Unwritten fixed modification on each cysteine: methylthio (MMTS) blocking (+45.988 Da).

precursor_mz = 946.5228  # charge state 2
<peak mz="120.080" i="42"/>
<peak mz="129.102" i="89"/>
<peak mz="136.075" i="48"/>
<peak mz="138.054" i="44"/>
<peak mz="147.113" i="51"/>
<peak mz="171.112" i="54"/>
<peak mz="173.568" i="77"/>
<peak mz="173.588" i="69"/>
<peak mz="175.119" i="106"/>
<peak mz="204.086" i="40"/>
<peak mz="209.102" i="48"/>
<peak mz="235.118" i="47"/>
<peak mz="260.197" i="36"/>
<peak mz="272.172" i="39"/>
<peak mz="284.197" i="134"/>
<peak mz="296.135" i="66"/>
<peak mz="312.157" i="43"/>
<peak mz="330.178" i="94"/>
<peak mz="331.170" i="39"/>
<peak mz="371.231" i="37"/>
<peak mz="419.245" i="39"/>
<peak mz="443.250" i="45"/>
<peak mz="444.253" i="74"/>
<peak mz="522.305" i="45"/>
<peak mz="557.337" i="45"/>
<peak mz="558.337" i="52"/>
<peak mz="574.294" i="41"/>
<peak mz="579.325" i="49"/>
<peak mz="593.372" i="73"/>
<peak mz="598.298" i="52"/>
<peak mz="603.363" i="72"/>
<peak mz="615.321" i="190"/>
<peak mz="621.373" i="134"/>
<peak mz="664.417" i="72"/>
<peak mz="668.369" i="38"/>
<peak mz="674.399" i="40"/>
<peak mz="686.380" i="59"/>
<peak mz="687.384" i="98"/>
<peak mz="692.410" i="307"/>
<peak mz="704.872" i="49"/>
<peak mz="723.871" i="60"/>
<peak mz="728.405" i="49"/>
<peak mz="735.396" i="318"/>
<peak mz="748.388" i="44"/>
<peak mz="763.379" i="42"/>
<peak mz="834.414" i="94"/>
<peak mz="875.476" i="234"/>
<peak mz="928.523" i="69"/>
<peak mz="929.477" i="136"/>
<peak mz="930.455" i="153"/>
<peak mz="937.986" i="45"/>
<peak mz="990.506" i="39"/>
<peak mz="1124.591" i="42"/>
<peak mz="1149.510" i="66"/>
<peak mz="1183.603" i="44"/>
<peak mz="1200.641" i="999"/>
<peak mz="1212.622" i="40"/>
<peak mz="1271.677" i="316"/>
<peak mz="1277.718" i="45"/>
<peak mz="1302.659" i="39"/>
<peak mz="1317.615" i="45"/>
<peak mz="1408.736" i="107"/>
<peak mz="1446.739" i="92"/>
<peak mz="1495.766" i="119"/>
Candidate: VALLSHAPLDFLPNTQR [0.99]
Modified residues: none
Calculated mass: 1891.0316 Da
Precursor mass error: -0.3 ppm
Explained intensity: 56%
Bond coverage: 11 of 16
Organism: Mus musculus
Measured neutral mass: 1891.031 Da
Stretches of unproven order: V1-A2, P8-L9, P13-Q16
Fragment matches: [(120.080, "immonium F"), (171.112, "b2"), (175.119, "y1"), (209.102, "internal HA"), (284.197, "b3"), (296.135, "internal SHA"), (598.298, "y5-NH3"), (603.363, "b6-H2O"), (615.321, "y5"), (621.373, "b6"), (664.417, "a7"), (674.399, "b7-H2O"), (692.410, "b7"), (704.872, "y12++"), (728.405, "y6"), (748.388, "y13++"), (875.476, "y7"), (990.506, "y8"), (1183.603, "y10-NH3"), (1200.641, "y10"), (1271.677, "y11"), (1277.718, "b12"), (1408.736, "y12"), (1495.766, "y13")]

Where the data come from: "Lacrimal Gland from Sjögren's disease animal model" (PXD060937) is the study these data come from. Organism(s): Mus musculus. The sample: material: lacrimal gland; strain: NOR/LtJ (NOD-derived); health: Sjögren's disease model (dry eye); time: 38 weeks of age; extract: urea lysate, S-Trap tryptic digest. Enzyme: trypsin. MS/MS on Orbitrap Fusion ETD, fragmentation by HCD.